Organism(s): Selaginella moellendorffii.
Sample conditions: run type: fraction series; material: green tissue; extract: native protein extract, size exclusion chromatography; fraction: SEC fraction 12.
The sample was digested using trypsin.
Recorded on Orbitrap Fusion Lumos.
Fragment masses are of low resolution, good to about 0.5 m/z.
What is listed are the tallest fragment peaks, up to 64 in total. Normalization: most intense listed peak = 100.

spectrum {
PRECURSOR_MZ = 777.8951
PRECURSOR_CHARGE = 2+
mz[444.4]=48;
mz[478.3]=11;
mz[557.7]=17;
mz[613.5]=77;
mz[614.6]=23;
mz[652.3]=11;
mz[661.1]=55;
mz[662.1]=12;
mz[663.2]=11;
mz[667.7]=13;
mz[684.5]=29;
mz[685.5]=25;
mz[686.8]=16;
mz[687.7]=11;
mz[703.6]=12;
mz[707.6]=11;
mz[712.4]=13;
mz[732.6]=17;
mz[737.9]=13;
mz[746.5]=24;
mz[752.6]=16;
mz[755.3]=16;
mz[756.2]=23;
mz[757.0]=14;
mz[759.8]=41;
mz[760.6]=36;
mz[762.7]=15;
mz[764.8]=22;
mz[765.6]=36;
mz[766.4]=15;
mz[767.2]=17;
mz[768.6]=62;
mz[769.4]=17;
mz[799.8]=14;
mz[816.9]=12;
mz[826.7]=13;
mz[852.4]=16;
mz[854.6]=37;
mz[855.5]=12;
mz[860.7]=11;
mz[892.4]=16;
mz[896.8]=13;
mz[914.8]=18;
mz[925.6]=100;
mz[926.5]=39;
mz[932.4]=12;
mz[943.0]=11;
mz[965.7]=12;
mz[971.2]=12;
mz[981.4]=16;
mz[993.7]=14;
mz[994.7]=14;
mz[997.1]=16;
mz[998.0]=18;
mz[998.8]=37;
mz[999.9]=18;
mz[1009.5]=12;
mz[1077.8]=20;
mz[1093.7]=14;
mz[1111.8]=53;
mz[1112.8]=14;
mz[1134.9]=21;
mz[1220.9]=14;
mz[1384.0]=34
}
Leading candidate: YAWGYDELLPLSK [99%]
Molecular formula: C75H107N15O21
Calculated monoisotopic mass: 1553.7766 Da
Intensity explained: 33%
Bonds covered: 7 of 12
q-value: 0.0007
Labelled peaks: {"y4": 444.4, "b4": 478.3, "y5": 557.7, "a5": 613.5, "y11^2+": 661.1, "prec-H2O^2+": 768.6, "y7": 799.8, "y8": 914.8, "b8": 998.8, "b8 iso1": 999.9, "y9": 1077.8, "b9-H2O": 1093.7, "b9": 1111.8, "b9 iso1": 1112.8, "y10": 1134.9}